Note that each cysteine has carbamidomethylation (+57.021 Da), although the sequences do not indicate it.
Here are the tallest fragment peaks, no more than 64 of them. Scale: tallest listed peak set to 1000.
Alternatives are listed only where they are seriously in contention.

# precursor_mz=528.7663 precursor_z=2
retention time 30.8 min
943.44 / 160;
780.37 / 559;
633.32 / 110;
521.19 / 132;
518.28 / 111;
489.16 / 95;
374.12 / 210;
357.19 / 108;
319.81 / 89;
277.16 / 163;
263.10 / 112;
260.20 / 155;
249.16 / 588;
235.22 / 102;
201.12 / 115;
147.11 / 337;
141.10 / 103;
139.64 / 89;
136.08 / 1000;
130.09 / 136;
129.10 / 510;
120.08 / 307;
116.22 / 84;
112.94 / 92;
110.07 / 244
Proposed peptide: LYFDEEIK (low, 50%) or LYFDEELK (low, 50%)
Peak identities (first sequence): F immonium (120.08) | y1-H2O (129.10) | y1-NH3 (130.09) | Y immonium (136.08) | y1 (147.11) | a2 (249.16) | y2 (260.20) | b2 (277.16) | int(DEE) (374.12) | y4 (518.28) | int(FDEE) (521.19) | y6 (780.37) | y7 (943.44)

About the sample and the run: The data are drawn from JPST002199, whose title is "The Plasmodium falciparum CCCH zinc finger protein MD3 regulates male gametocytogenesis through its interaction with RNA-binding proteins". Experimental condition: organism: Plasmodium falciparum. Protein digestion was performed with trypsin. Peptides were fragmented with HCD.